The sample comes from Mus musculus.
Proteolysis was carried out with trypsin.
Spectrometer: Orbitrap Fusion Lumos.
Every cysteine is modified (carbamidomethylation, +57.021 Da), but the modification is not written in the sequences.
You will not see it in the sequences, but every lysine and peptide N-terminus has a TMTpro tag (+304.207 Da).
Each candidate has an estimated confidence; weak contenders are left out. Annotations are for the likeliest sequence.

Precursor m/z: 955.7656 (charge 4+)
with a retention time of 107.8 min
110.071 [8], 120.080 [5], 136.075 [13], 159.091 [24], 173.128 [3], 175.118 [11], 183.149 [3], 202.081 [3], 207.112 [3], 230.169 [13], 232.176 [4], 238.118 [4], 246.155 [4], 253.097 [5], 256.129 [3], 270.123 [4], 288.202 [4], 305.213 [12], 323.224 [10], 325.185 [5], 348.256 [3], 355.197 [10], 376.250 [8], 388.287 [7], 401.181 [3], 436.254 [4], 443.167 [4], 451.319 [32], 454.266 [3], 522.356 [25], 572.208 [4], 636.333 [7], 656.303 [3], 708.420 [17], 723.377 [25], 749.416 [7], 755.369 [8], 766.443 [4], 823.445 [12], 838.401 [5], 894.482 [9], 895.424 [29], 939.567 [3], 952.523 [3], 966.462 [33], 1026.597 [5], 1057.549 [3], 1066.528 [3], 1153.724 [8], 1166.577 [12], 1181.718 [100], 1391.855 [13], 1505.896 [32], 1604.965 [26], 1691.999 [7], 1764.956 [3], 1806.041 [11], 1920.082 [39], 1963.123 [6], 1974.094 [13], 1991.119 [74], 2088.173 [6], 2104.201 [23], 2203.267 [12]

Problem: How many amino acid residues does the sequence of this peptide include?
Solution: Residue count: 27.

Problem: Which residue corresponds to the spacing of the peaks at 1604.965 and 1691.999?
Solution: The gap comes to 87.034. The residue that fits is serine (S), residue mass 87.032.

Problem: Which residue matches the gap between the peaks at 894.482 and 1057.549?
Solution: Gap of 163.067 observed, consistent with residue mass 163.063 for tyrosine (Y).

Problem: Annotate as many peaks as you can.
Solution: y1 at 451.319, y2 at 522.356, y4 at 708.420, y5 at 823.445, y6 at 894.482, y7 at 1057.549, b1 at 376.250, b3 at 636.333, b4 at 749.416, b5 at 1181.718, b7 at 1391.855, b8 at 1505.896, b9 at 1604.965, b10 at 1691.999, b11 at 1806.041, b12 at 1920.082, b13 at 1991.119, b14 at 2104.201, b15 at 2203.267, b13-NH3 at 1974.094, a1 at 348.256, a5 at 1153.724, a13 at 1963.123, int(SN) at 202.081, int(PLN) at 325.185, Imm-Y at 136.075, Imm-W at 159.091, whole tag at 305.213

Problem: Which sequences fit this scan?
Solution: AMELKPLNVSNNALVWTASDYADGEAK
Chance of being right: 0.99

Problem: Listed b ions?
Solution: b1, b3, b4, b5, b7, b8, b9, b10, b11, b12, b13, b14 and b15.